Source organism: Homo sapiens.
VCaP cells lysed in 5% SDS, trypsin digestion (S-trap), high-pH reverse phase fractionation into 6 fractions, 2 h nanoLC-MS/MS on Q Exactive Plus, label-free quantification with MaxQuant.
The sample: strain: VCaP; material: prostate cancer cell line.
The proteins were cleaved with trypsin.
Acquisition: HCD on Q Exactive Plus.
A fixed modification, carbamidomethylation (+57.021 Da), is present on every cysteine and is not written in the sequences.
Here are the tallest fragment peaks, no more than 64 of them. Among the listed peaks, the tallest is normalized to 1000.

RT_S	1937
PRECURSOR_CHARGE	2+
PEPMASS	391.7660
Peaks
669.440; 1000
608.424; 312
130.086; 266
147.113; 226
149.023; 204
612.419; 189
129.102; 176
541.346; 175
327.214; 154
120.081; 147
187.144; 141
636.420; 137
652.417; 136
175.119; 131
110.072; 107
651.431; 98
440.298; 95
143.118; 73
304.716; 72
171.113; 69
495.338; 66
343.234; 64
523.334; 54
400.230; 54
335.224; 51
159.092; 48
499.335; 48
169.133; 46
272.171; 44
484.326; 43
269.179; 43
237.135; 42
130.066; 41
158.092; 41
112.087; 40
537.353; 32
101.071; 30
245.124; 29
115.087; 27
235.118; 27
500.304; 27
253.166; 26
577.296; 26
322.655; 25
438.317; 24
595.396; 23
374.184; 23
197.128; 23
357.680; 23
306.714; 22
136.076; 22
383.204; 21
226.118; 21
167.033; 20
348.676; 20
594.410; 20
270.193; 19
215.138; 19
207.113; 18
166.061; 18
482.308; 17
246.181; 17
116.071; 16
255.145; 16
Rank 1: LGLRPVK
Estimated probability: 99%
Alternatives: n/a
Chemical formula: C36H67N11O8 | Calculated monoisotopic mass: 781.5174 Da | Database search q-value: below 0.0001 | Source protein: Large ribosomal subunit protein mL53 (MRPL53, Q96EL3) | Measured neutral mass: 781.517 Da | Residues the ladder does not order: none
Ions assigned:
112.087 Imm-R-NH3
129.102 y1-H2O+
130.086 y1-NH3+
143.118 a2+
147.113 y1+
169.133 internal-PV-CO
171.113 b2+
197.128 internal-PV
246.181 y2+
269.179 b5++
270.193 internal-LR
306.714 y5++
327.214 internal-GLR
335.224 y6++
343.234 y3+
440.298 b4+
482.308 y4-NH3+
499.335 y4+
537.353 b5+
595.396 y5-NH3+
608.424 a6+
612.419 y5+
636.420 b6+
652.417 y6-NH3+
669.440 y6+